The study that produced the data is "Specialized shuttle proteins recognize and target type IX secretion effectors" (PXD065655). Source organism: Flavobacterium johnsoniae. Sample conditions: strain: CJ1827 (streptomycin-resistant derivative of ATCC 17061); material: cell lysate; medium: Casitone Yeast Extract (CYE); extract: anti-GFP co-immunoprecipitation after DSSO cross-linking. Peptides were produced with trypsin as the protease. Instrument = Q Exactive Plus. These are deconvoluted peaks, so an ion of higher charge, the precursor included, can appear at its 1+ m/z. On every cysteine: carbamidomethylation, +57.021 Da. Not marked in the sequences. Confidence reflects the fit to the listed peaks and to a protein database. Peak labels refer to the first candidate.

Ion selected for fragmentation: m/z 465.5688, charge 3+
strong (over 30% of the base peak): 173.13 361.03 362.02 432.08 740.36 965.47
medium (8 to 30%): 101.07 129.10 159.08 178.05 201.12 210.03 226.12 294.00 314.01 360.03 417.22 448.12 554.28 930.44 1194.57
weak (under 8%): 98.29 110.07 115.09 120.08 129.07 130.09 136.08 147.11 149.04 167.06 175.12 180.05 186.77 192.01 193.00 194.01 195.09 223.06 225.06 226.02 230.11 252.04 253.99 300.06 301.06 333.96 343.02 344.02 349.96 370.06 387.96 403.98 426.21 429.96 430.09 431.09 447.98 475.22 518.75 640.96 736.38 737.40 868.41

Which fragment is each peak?
y(1) 175.12 | y(3) 417.22 | y(4) 554.28 | y(5) 740.36 | y(6) 868.41 | y(7) 965.47 | y(8) 2+ 518.75 | y(10) 1194.57 | b(2) 201.12 | a(2) 173.13 | internal GAP 226.12 | internal TGA 230.11 | Q immonium 101.07 | H immonium 110.07

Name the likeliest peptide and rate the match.
TVTGAPQWHNQR (confidence 0.99)